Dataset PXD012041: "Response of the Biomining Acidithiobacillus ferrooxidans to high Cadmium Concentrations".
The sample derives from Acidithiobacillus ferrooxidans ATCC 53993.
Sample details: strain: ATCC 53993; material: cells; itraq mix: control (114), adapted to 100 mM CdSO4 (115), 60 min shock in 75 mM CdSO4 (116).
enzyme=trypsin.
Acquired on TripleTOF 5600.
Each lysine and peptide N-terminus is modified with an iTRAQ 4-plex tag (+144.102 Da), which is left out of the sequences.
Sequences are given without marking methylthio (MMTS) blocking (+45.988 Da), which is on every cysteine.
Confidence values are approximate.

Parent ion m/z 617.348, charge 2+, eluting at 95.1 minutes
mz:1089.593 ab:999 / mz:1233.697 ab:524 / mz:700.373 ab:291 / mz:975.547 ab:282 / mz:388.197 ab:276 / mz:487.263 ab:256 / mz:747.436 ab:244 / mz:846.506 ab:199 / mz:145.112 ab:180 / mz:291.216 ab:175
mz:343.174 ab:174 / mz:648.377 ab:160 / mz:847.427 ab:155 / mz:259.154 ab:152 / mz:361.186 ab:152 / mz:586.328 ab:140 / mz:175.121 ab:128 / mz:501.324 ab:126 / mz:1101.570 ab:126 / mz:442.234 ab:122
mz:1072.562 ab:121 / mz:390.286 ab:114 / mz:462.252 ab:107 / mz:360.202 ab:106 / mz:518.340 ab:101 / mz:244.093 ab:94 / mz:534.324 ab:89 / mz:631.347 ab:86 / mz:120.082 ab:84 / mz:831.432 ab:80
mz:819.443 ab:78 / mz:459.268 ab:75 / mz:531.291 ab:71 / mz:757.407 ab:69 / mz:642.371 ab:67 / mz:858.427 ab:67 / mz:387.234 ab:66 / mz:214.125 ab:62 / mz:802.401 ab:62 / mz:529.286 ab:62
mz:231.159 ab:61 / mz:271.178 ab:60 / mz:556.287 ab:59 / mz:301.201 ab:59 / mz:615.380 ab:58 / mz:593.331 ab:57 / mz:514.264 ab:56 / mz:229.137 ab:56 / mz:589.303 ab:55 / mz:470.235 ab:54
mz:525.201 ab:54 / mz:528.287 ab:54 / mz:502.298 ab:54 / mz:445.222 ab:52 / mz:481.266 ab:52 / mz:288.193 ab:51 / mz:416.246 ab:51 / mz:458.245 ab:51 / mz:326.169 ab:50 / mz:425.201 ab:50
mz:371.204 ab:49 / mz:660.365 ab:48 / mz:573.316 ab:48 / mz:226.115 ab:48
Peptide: NEVVNFVLR, almost certain
PTMs: only the fixed ones; Molecular formula: C53[13C]3H92N15[15N]O15; Monoisotopic mass: 1232.6999 Da; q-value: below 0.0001; Measured neutral mass: 1232.681 Da
Fragment assignments:
mz:1089.593 ab:999 ? / mz:1233.697 ab:524 precursor+ / mz:700.373 ab:291 b5+ / mz:975.547 ab:282 y8+ / mz:388.197 ab:276 b2+ / mz:487.263 ab:256 b3+ / mz:747.436 ab:244 ? / mz:846.506 ab:199 y7+ / mz:145.112 ab:180 ? / mz:291.216 ab:175 ?
mz:343.174 ab:174 ? / mz:648.377 ab:160 y5+ / mz:847.427 ab:155 b6+ / mz:259.154 ab:152 b1+ / mz:361.186 ab:152 int. VNF / mz:586.328 ab:140 b4+ / mz:175.121 ab:128 y1+ / mz:501.324 ab:126 ? / mz:1101.570 ab:126 ? / mz:442.234 ab:122 ?
mz:1072.562 ab:121 ? / mz:390.286 ab:114 ? / mz:462.252 ab:107 ? / mz:360.202 ab:106 a2+ / mz:518.340 ab:101 ? / mz:244.093 ab:94 ? / mz:534.324 ab:89 ? / mz:631.347 ab:86 y5-NH3+ / mz:120.082 ab:84 immonium F / mz:831.432 ab:80 ?
mz:819.443 ab:78 a6+ / mz:459.268 ab:75 a3+ / mz:531.291 ab:71 ? / mz:757.407 ab:69 ? / mz:642.371 ab:67 ? / mz:858.427 ab:67 ? / mz:387.234 ab:66 ? / mz:214.125 ab:62 ? / mz:802.401 ab:62 ? / mz:529.286 ab:62 ?
mz:231.159 ab:61 a1+ / mz:271.178 ab:60 y2-NH3+ / mz:556.287 ab:59 ? / mz:301.201 ab:59 ? / mz:615.380 ab:58 ? / mz:593.331 ab:57 ? / mz:514.264 ab:56 ? / mz:229.137 ab:56 ? / mz:589.303 ab:55 ? / mz:470.235 ab:54 b3-NH3+
mz:525.201 ab:54 ? / mz:528.287 ab:54 ? / mz:502.298 ab:54 ? / mz:445.222 ab:52 ? / mz:481.266 ab:52 ? / mz:288.193 ab:51 ? / mz:416.246 ab:51 ? / mz:458.245 ab:51 ? / mz:326.169 ab:50 ? / mz:425.201 ab:50 ?
mz:371.204 ab:49 ? / mz:660.365 ab:48 ? / mz:573.316 ab:48 ? / mz:226.115 ab:48 ?